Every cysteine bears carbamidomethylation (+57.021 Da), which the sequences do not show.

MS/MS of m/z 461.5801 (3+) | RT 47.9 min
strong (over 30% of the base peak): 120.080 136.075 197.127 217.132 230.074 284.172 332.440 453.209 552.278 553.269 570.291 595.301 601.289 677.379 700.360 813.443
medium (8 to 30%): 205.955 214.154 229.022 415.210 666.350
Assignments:
m/z 214.154: a2
m/z 284.172: y2
m/z 415.210: y3
m/z 453.209: b4-H2O
m/z 552.278: b5-H2O
m/z 570.291: b5
m/z 601.289: y4
m/z 666.350: b6-NH3
m/z 700.360: y5
m/z 813.443: y6
Call: QLNDVLVWMHK
Confidence: confident, 99%
Other possibilities: none in contention
Formula: C63H99N17O16S; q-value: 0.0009

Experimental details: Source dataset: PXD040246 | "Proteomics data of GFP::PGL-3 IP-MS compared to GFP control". Sampled organism(s): Caenorhabditis elegans. Recorded for this sample: material: embryos; treatment: heat stress (26 °C); extract: GFP-Trap immunoprecipitation. Digested with trypsin. MS instrument: Orbitrap Exploris 480 | fragmentation: HCD.